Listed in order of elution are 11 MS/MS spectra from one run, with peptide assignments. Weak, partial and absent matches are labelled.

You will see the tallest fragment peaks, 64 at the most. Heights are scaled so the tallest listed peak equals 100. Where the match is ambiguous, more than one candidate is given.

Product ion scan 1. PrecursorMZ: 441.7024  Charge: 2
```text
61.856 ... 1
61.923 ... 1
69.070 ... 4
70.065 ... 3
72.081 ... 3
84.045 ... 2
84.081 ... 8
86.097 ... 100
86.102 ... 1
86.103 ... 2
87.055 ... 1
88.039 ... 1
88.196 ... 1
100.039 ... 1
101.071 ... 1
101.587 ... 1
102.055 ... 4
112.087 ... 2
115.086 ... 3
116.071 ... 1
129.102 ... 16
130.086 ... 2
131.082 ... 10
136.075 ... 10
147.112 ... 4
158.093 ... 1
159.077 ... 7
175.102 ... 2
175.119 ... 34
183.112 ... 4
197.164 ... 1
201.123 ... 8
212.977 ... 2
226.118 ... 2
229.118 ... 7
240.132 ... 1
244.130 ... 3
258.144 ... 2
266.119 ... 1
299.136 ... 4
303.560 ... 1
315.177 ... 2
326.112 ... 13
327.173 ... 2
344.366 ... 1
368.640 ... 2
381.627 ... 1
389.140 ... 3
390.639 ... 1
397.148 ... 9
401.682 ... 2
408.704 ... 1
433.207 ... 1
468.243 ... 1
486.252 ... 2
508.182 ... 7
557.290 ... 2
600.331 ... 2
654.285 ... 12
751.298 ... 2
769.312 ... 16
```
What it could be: {"IDKEAC(+47.98)R": "highly likely, 90%"}
Formula: C33H59N11O15S | Monoisotopic mass: 881.3913 Da | Mass error: -1.2 ppm | Backbone bonds with an ion: 5 of 6 | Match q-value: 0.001 | Neutral mass: 881.390 Da
Assigned peaks: 84.045 [Imm-E-H2O]; 84.081 [Imm-K-NH3]; 86.097 [Imm-L/I]; 88.039 [Imm-D]; 102.055 [Imm-E]; 112.087 [Imm-R-NH3]; 158.093 [y1-NH3]; 175.119 [y1]; 201.123 [a2]; 229.118 [b2]; 240.132 [internal-KE-H2O]; 244.130 [internal-DK]; 258.144 [internal-KE]; 326.112 [y2]; 397.148 [y3]; 468.243 [b4-H2O]; 486.252 [b4]; 508.182 [y4-H2O]; 557.290 [b5]; 654.285 [y5]; 751.298 [y6-H2O]; 769.312 [y6]

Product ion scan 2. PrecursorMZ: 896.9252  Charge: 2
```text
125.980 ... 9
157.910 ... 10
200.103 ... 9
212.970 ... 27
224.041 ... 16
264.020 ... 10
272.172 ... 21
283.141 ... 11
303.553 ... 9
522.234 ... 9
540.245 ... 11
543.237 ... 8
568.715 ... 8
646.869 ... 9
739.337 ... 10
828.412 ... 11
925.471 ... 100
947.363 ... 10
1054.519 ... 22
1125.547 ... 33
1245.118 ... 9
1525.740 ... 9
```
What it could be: {"AQEGPGQAEPPAAAAE(+14.02)ER": "less likely, 20%", "AQEGPGQAEPPAAAAEE(+14.02)R": "less likely, 20%"}
Neutral mass: 1791.836 Da
Assigned peaks, assuming the first: 200.103 [b2]; 283.141 [internal-PGQ]; 522.234 [b6-H2O]; 540.245 [b6]; 739.337 [b8]; 828.412 [y8]; 925.471 [y9]; 1054.519 [y10]; 1125.547 [y11]

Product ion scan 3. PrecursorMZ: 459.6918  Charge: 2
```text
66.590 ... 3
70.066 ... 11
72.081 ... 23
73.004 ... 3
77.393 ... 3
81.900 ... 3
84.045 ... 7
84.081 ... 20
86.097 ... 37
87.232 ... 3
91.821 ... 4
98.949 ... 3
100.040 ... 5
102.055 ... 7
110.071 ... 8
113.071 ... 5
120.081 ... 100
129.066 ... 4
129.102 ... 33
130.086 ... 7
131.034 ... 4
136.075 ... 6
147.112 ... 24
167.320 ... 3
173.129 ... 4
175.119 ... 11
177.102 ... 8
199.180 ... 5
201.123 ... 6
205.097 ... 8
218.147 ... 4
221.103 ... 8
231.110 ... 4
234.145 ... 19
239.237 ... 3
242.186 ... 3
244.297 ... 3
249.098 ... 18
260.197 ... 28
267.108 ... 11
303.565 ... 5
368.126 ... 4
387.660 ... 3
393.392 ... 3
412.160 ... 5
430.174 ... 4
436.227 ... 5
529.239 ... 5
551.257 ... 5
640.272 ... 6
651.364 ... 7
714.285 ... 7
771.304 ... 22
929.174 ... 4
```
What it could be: {"FGM(+31.99)DNFR": "more likely than not, 75%"}
Neutral mass: 917.369 Da
Assigned peaks: 120.081 [Imm-F]; 175.119 [y1]; 177.102 [a2]; 205.097 [b2]; 368.126 [b3]; 436.227 [y3]; 551.257 [y4]; 714.285 [y5]; 771.304 [y6]

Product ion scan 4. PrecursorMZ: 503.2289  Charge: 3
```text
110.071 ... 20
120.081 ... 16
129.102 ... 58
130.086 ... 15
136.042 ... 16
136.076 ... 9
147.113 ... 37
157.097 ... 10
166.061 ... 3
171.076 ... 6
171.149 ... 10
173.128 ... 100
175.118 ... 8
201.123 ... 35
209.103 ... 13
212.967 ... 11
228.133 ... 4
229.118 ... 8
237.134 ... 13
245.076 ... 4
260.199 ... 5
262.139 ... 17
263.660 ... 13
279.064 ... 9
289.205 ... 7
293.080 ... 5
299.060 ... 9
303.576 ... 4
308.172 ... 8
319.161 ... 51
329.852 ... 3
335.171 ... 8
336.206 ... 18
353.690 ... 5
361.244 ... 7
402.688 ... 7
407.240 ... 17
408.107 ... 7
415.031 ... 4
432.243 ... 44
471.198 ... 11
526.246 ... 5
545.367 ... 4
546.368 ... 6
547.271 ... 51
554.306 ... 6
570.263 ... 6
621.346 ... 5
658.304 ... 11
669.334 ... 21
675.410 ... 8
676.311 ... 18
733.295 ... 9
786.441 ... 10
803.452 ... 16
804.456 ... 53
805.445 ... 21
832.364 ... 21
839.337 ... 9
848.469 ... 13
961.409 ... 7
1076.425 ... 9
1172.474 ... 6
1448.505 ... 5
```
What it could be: {"VVHAFDM(+31.99)EDLGDK": "highly likely, 90%"}
Formula: C64H98N16O24S | Monoisotopic mass: 1506.6661 Da | Mass error: -0.8 ppm | Backbone bonds with an ion: 10 of 12 | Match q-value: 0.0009 | Neutral mass: 1506.665 Da
Assigned peaks: 110.071 [Imm-H]; 120.081 [Imm-F]; 129.102 [y1-H2O]; 130.086 [y1-NH3]; 147.113 [y1]; 171.149 [a2]; 201.123 [internal-DL-CO]; 209.103 [internal-HA]; 229.118 [internal-DL]; 237.134 [internal-VH]; 245.076 [internal-ED]; 262.139 [y2]; 279.064 [internal-DM(+31.99)]; 293.080 [internal-M(+31.99)E]; 308.172 [internal-VHA]; 319.161 [y3]; 335.171 [b6++]; 336.206 [b3]; 407.240 [b4]; 408.107 [internal-DM(+31.99)E]; 432.243 [y4]; 471.198 [internal-HAFD]; 547.271 [y5]; 554.306 [b5]; 658.304 [y6-H2O]; 669.334 [b6]; 676.311 [y6]; 832.364 [b7]; 839.337 [y7]; 961.409 [b8]; 1076.425 [b9]; 1172.474 [y10]

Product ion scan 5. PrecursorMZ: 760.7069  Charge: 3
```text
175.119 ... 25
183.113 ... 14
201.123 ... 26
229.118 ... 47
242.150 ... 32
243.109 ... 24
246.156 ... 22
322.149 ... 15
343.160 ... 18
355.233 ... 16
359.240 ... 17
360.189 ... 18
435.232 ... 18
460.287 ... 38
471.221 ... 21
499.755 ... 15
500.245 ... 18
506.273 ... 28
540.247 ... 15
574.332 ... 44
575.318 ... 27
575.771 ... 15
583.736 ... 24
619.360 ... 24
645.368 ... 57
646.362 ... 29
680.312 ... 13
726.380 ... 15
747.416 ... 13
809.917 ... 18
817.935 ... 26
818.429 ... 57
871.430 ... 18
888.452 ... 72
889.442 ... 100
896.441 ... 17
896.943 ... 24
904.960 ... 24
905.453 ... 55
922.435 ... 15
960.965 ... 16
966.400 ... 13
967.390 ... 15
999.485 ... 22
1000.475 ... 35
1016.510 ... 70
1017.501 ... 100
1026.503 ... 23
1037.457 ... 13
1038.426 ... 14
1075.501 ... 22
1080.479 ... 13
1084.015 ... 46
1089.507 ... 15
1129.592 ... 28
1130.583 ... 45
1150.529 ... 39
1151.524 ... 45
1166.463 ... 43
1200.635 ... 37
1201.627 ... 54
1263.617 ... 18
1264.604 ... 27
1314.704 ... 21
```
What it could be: {"IDNQC(+71.04)PSHLAIQEN(+0.98)ANTLAR": "highly likely, 85%", "IDNQC(+71.04)PSHLAIQ(+0.98)ENANTLAR": "less likely, 5%"}
Formula: C94H154N30O34S | Monoisotopic mass: 2279.0964 Da | Mass error: +1.1 ppm | Backbone bonds with an ion: 17 of 19 | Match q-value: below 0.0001 | Neutral mass: 2279.099 Da
Assigned peaks, assuming the first: 175.119 [y1]; 201.123 [a2]; 229.118 [b2]; 242.150 [internal-IQ]; 243.109 [internal-NQ]; 246.156 [y2]; 322.149 [internal-PSH]; 343.160 [b3]; 359.240 [y3]; 460.287 [y4]; 471.221 [b4]; 500.245 [y9-H2O++]; 506.273 [internal-PSHLA]; 540.247 [b9++]; 574.332 [y5]; 575.771 [b10++]; 619.360 [internal-PSHLAI]; 645.368 [y6]; 726.380 [y13++]; 809.917 [y15-NH3++]; 818.429 [y15++]; 871.430 [y8-H2O]; 889.442 [y8]; 896.441 [y16-H2O++]; 896.943 [y16-NH3++]; 905.453 [y16++]; 960.965 [y17-NH3++]; 966.400 [b8]; 999.485 [y9-H2O]; 1000.475 [y9-NH3]; 1017.501 [y9]; 1026.503 [y18++]; 1075.501 [y19-NH3++]; 1084.015 [y19++]; 1130.583 [y10]; 1150.529 [b10]; 1151.524 [b10 M+1]; 1201.627 [y11]; 1263.617 [b11]; 1314.704 [y12]

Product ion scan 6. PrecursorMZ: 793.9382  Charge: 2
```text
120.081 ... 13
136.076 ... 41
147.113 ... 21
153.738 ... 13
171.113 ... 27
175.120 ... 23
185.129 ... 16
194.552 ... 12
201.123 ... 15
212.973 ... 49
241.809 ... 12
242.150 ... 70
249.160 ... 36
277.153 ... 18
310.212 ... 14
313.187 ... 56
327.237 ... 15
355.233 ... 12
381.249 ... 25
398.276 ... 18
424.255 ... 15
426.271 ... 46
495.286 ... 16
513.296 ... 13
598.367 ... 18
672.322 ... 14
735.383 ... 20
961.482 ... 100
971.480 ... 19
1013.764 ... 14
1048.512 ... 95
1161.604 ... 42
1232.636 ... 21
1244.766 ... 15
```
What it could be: {"LGALALSPEGSTSLE(+14.02)K": "more likely than not, 75%"}
Neutral mass: 1585.862 Da
Assigned peaks: 147.113 [y1]; 171.113 [b2]; 185.129 [internal-AL]; 201.123 [internal-LS]; 242.150 [b3]; 313.187 [internal-GALA]; 327.237 [a4]; 355.233 [b4]; 398.276 [a5]; 426.271 [b5]; 735.383 [y7]; 961.482 [y9]; 1048.512 [y10]; 1161.604 [y11]; 1232.636 [y12]

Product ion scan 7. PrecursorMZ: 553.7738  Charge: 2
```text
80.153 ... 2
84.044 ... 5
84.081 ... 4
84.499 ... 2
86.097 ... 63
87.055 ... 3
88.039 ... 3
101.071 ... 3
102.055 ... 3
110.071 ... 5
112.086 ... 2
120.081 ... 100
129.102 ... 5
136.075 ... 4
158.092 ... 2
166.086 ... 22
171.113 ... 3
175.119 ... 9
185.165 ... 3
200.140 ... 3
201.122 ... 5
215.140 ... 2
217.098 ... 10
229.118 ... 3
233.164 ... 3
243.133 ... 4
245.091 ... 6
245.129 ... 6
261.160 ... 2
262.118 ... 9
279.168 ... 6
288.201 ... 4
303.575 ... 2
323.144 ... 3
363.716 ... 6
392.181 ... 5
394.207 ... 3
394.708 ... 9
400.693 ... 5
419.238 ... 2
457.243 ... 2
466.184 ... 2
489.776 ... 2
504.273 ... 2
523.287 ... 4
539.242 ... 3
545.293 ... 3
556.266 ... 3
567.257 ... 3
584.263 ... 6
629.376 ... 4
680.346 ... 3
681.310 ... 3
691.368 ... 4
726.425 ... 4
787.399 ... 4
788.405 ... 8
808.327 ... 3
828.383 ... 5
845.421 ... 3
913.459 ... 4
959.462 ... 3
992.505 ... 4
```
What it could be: {"FNANHPFLF": "almost certain, 98%"}
Formula: C55H71N13O12 | Monoisotopic mass: 1105.5345 Da | Mass error: -1.3 ppm | Backbone bonds with an ion: 6 of 8 | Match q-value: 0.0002 | Neutral mass: 1105.533 Da
Assigned peaks: 86.097 [Imm-L/I]; 87.055 [Imm-N]; 110.071 [Imm-H]; 120.081 [Imm-F]; 166.086 [y1]; 245.091 [b2-NH3]; 245.129 [internal-PF]; 261.160 [y2-H2O]; 262.118 [b2]; 279.168 [y2]; 323.144 [internal-ANH]; 523.287 [y4]; 556.266 [a5]; 584.263 [b5]; 681.310 [b6]; 828.383 [b7]; 845.421 [y7]; 959.462 [y8]

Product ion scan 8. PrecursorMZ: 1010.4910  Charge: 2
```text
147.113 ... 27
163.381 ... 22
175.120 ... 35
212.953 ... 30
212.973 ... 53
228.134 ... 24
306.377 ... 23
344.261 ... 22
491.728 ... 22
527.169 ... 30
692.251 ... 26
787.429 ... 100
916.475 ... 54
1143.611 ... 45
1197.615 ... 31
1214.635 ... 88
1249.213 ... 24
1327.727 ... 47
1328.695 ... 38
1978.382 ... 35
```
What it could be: {"EDDAGGFIANLEPVSLTDR picked at isotope +1": "highly likely, 90%"}
Formula: C86H135N23O33 | Monoisotopic mass: 2017.9593 Da | Backbone bonds with an ion: 6 of 18 | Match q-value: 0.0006 | Neutral mass: 2018.967 Da (M+1 peak)
Assigned peaks: 175.120 [y1]; 228.134 [internal-NL]; 527.169 [b6-H2O]; 692.251 [b7]; 787.429 [y7]; 916.475 [y8]; 1143.611 [y10]; 1197.615 [y11-NH3]; 1214.635 [y11]; 1327.727 [y12]

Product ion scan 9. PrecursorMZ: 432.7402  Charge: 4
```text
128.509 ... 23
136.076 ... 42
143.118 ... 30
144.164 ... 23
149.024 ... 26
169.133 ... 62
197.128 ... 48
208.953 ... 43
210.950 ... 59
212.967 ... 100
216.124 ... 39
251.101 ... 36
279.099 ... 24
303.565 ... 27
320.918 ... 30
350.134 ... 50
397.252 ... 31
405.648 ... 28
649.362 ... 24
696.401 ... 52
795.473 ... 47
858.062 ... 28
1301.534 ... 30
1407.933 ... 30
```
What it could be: {"DYAVSTVPVVDALHLK picked at isotope +1": "highly likely, 90%"}
Formula: C79H127N19O24 | Monoisotopic mass: 1725.9301 Da | Backbone bonds with an ion: 5 of 15 | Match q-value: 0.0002 | Neutral mass: 1726.932 Da (M+1 peak)
Assigned peaks: 136.076 [Imm-Y]; 251.101 [a2]; 279.099 [b2]; 350.134 [b3]; 397.252 [y3]; 696.401 [y6]; 795.473 [y7]

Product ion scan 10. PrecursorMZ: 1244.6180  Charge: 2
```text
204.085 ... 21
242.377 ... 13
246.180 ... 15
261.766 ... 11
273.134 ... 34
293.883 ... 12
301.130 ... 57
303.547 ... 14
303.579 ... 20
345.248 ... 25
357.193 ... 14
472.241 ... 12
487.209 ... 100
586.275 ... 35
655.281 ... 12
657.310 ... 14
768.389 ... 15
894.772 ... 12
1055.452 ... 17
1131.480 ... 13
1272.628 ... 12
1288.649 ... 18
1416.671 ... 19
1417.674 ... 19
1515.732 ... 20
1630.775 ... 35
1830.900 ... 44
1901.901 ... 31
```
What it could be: {"NWWVASIDVQENEEASANVVVK picked at isotope +1": "highly likely, 90%"}
Formula: C110H167N29O37 | Monoisotopic mass: 2486.2078 Da | Backbone bonds with an ion: 9 of 21 | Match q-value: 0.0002 | Neutral mass: 2487.221 Da (M+1 peak)
Assigned peaks: 246.180 [y2]; 273.134 [a2]; 301.130 [b2]; 345.248 [y3]; 357.193 [internal-WVA]; 487.209 [b3]; 586.275 [b4]; 657.310 [b5]; 1288.649 [y12]; 1416.671 [y13]; 1417.674 [y13 M+1]; 1630.775 [y15]; 1830.900 [y17]

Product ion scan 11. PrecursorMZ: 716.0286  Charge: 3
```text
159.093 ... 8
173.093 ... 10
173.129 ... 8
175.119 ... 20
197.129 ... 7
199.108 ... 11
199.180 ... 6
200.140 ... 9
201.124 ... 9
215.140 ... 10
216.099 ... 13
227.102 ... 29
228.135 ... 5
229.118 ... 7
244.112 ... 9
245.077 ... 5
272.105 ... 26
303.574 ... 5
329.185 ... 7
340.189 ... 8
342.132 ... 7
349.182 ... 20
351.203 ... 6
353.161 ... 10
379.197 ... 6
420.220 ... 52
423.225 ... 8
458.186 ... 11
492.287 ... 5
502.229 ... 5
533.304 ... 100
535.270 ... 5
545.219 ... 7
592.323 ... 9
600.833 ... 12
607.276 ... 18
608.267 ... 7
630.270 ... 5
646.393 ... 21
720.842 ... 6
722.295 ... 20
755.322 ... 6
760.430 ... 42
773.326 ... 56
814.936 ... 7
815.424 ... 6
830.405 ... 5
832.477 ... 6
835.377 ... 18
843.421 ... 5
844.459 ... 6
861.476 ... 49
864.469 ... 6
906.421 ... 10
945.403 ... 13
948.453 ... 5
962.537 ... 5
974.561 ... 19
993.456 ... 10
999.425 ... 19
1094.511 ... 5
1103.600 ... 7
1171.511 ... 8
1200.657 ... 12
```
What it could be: {"TAPC(+71.04)WSLDPELTNILASSR picked at isotope +1": "almost certain, 99%"}
Formula: C93H149N25O31S | Monoisotopic mass: 2144.0572 Da | Backbone bonds with an ion: 12 of 18 | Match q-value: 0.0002 | Neutral mass: 2145.064 Da (M+1 peak)
Assigned peaks: 159.093 [Imm-W]; 173.093 [b2]; 173.129 [internal-SL-CO]; 175.119 [y1]; 197.129 [internal-LT-H2O]; 199.108 [internal-PE-CO]; 200.140 [internal-NI-CO]; 201.124 [internal-SL]; 215.140 [internal-LT]; 216.099 [internal-TN]; 227.102 [internal-PE]; 228.135 [internal-NI]; 229.118 [internal-LD]; 244.112 [internal-PC(+71.04)-CO]; 272.105 [internal-PC(+71.04)]; 340.189 [internal-PEL]; 342.132 [internal-DPE]; 349.182 [y3]; 420.220 [y4]; 458.186 [internal-PC(+71.04)W]; 502.229 [internal-WSLD]; 533.304 [y5]; 545.219 [internal-PC(+71.04)WS]; 592.323 [y11-NH3++]; 600.833 [y11++]; 630.270 [b5]; 646.393 [y6]; 760.430 [y7]; 773.326 [internal-PC(+71.04)WSLD]; 844.459 [y8-NH3]; 861.476 [y8]; 945.403 [b8]; 974.561 [y9]; 1103.600 [y10]; 1171.511 [b10]; 1200.657 [y11]

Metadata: Species: Bos taurus. Recorded for this sample: strain: German Holstein; material: kidney cortex and medulla; medium: total mixed ration, 15% crude protein. The peptides result from digestion with trypsin. The peptides were measured on Q Exactive HF.